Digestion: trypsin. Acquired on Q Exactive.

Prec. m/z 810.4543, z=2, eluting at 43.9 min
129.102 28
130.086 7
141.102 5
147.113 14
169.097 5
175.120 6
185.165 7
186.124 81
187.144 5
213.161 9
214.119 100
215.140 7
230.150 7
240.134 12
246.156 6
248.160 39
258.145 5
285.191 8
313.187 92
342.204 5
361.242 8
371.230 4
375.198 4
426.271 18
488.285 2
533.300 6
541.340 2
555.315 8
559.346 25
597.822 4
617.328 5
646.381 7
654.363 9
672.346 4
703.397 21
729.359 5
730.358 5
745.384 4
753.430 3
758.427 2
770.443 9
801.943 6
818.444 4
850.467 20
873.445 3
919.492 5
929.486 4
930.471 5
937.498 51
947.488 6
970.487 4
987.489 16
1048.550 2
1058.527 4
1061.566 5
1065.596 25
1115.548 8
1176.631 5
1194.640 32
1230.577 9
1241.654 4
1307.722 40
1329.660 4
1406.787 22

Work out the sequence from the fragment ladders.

Given a precursor m/z of 810.4543 and a charge of 2+, the neutral mass equals 1618.894 Da.

From a start of water plus a proton (19.018), the y ions read from the C-terminal end:
y1 147.113: +128.095 = K
y2 248.160: +101.047 = T
y3 361.242: +113.082 = L/I
y5 559.346: +198.104 = possibly P + T
y6 646.381: +87.035 = S
y7 703.397: +57.016 = G
y8 850.467: +147.070 = F
y9 937.498: +87.031 = S
y10 1065.596: +128.098 = K
y11 1194.640: +129.044 = E
y12 1307.722: +113.082 = L/I
y13 1406.787: +99.065 = V
Subtract the last y ion from the whole peptide (MH+): 213.11 = possibly G + R, or N + V

Series: b; read from: N-terminus; start: a proton (1.007):
b2 214.119: +213.112 = possibly G + R, or N + V
b3 313.187: +99.068 = V
b4 426.271: +113.084 = L/I
b5 555.315: +129.044 = E
b7 770.443: +215.128 = possibly K + S
b? 1061.566: +291.123 = possibly Q + Y

Partial sequence: [213.112]VLEKSFGS[198.104]LTK. Read L as L or I.

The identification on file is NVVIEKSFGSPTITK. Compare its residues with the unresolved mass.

- NV: calculated 213.111, observed 213.112
- PT: calculated 198.100, observed 198.104
The whole peptide comes to 1618.893 Da, against 1618.894 measured.

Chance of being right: 99%
Ions assigned:
- 214.119: b2
- 313.187: b3
- 186.124: a2
- 937.498: y9
- 1307.722: y12
- 248.160: y2
- 1194.640: y11
- 129.102: y1-H2O
- 559.346: y5
- 1065.596: y10
- 1406.787: y13
- 703.397: y7
- 850.467: y8
- 426.271: b4
- 147.113: y1
- 240.134: internal-EK-H2O
- 213.161: internal-VI
- 654.363: y12 2+
- 770.443: b7
- 361.242: y3
- 285.191: a3
- 555.315: b5
- 646.381: y6
- 230.150: y2-H2O
- 130.086: y1-NH3
- 185.165: internal-VI-CO
- 215.140: internal-TI
- 801.943: precursor-NH3 2+
- 533.300: y10 2+
- 187.144: internal-TI-CO
- 919.492: y9-H2O
- 342.204: internal-VIE
- 1176.631: y11-H2O
- 1061.566: b10
- 258.145: internal-EK
- 597.822: y11 2+
- 371.230: internal-IEK
- 1241.654: b12-H2O
- 753.430: y14 2+
- 541.340: y5-H2O